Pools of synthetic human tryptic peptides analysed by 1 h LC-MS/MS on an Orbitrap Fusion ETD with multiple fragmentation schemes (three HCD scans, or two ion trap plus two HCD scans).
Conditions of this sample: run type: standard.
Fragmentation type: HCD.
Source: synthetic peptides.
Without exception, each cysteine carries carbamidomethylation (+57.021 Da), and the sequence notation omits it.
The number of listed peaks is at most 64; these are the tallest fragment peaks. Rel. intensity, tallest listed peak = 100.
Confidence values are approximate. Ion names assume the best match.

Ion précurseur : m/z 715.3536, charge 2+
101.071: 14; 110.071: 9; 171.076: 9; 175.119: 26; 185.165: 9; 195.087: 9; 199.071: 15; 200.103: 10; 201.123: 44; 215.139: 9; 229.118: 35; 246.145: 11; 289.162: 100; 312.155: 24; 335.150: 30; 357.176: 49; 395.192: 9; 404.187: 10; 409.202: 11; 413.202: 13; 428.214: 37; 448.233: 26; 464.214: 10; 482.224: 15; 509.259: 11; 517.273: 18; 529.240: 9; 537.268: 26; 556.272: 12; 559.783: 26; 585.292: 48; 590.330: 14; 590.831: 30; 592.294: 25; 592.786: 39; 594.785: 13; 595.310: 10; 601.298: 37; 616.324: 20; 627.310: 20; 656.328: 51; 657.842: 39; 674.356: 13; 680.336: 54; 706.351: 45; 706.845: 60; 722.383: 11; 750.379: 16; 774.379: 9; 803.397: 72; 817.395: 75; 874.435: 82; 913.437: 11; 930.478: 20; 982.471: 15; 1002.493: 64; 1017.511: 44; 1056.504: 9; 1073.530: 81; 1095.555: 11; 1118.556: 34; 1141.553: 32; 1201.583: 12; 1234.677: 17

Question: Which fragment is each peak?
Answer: y7+ (874.44) | y9+ (1073.53) | y6+ (803.40) | y8+ (1002.49) | parent-NH3++ (706.85) | y5+ (656.33) | b3+ (357.18) | y4+ (585.29) | parent-H2O++ (706.35) | a2+ (201.12) | y10-NH3++ (592.79) | y11++ (657.84) | y10++ (601.30) | b4+ (428.21) | b2+ (229.12) | y2+ (335.15) | y9++ (537.27) | y3+ (448.23) | y1+ (175.12) | b6+ (627.31) | b9+ (982.47) | Q immonium (101.07) | b5+ (556.27) | y10+ (1201.58) | b10+ (1095.56) | QA internal (200.10) | y9-NH3+ (1056.50) | H immonium (110.07) | b7+ (774.38)

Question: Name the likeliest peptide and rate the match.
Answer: DLQAQAFAHICR
Estimated probability: 0.99

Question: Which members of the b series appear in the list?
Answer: b2, b3, b4, b5, b6, b7, b9 and b10.